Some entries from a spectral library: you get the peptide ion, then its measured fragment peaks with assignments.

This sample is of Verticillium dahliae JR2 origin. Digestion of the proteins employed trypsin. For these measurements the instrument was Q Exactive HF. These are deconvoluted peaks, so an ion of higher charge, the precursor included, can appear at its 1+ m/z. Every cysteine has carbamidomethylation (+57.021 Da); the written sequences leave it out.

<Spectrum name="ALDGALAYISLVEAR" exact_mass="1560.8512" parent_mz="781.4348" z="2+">
<Mz>111.04 120.08 133.09 136.08 155.07 157.13 173.06 173.08 175.12 177.11 183.15 185.13 200.10 211.14 222.98 229.12 242.15 244.09 246.16 258.11 286.14 297.12 300.15 312.15 313.19 315.13 324.23 326.17 339.16 348.19 357.18 375.20 382.21 382.70 383.20 400.22 410.21 425.24 428.21 454.23 474.27 496.28 499.25 513.30 538.30 541.30 587.35 612.34 674.38 764.40 787.47 862.42 863.45 950.53 975.51 1003.55 1010.52 1021.57 1134.65 1139.56 1205.68 1262.71 1267.63 1377.74</Mz>
<intensity>2 10 45 6 13 22 6 4 11 14 11 15 4 9 5 4 8 27 20 5 7 4 8 5 6 28 5 4 3 3 17 10 4 2 10 9 7 5 31 2 8 8 7 5 5 6 6 4 37 37 44 5 5 83 6 3 7 100 52 6 4 16 5 20</intensity>
<ion>"" "" "" "imm Y" "" "a(2)" "int. DG" "" "y(1)" "" "" "b(2)" "" "" "" "int. LD" "int. GAL" "int. DGA" "y(2)" "" "int. LDG" "" "b(3)" "" "int. GALA" "" "" "" "" "" "b(4)" "y(3)" "" "" "" "a(5)" "b(5)-H2O" "" "b(5)" "" "y(4)" "" "" "a(6)" "" "b(6)" "y(5)" "b(7)" "y(6)" "" "y(7)" "" "" "y(8)" "b(10)" "y(9)-H2O" "" "y(9)" "y(10)" "" "y(11)" "y(12)" "" "y(13)"</ion>
</Spectrum>
Match confidence: high, 99%

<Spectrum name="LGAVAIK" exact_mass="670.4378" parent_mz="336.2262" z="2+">
<Mz>70.07 72.08 84.08 86.10 110.07 129.10 130.09 143.12 147.11 157.13 171.11 185.17 199.18 213.16 224.29 228.13 232.14 242.15 260.20 271.18 289.16 291.66 299.17 313.19 331.24 384.26 388.23 397.24 412.26 430.30 501.34 525.29 558.36 582.31 679.36</Mz>
<intensity>8 15 4 100 5 5 1 9 10 1 13 12 1 4 1 7 1 8 8 1 4 2 17 3 7 3 8 1 4 4 7 14 41 3 13</intensity>
<ion>"" "imm V" "imm K-NH3" "imm L/I" "" "y(1)-H2O" "y(1)-NH3" "a(2)" "y(1)" "" "b(2)" "" "" "" "" "int. GAV" "" "b(3)" "y(2)" "" "" "" "int. GAVA" "" "y(3)" "a(5)" "" "" "b(5)" "y(4)" "y(5)" "" "y(6)" "" ""</ion>
</Spectrum>
Match confidence: high, 99%

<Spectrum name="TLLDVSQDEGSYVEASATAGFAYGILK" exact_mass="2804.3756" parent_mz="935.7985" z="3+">
<Mz>201.12 215.14 229.12 235.14 242.11 252.10 260.20 263.14 270.11 300.16 313.15 328.22 342.20 373.28 392.18 411.22 424.18 425.24 429.24 430.30 439.20 443.25 496.22 514.32 524.31 542.32 581.31 593.37 609.30 629.35 664.40 749.28 757.41 811.48 848.35 866.35 868.49 872.44 939.53 995.39 1001.48 1040.58 1058.48 1066.44 1093.59 1109.51 1111.62 1127.52 1145.53 1180.63 1198.65 1251.67 1269.69 1272.57 1290.59 1308.59 1380.72 1389.64 1398.72 1407.65 1407.66 1445.67 1497.78 1536.71</Mz>
<intensity>3 29 14 6 7 6 19 5 7 4 5 7 4 7 3 9 3 5 5 21 4 24 4 8 11 21 6 25 6 5 20 3 5 17 4 4 100 5 43 5 8 63 3 4 3 3 23 27 16 8 27 6 8 3 21 17 10 4 14 5 10 9 4 3</intensity>
<ion>"int. LD-CO" "b(2)" "int. LD" "int. YV-CO" "" "" "y(2)" "int. YV" "" "int. VEA" "" "b(3)" "int. LLD" "y(3)" "int. YVE" "" "" "b(4)-H2O" "" "y(4)" "int. GFAY" "b(4)" "" "a(5)" "b(5)-H2O" "b(5)" "" "y(5)" "" "b(6)" "y(6)" "" "b(7)" "y(7)" "" "" "y(8)" "b(8)" "y(9)" "" "b(9)" "y(10)" "" "" "" "" "y(11)" "b(11)-H2O" "b(11)" "y(12)-H2O" "y(12)" "y(13)-H2O" "y(13)" "" "b(12)-H2O" "b(12)" "y(14)-H2O" "b(13)-H2O" "y(14)" "" "b(13)" "" "y(15)" "b(14)"</ion>
</Spectrum>
Match confidence: high, 99%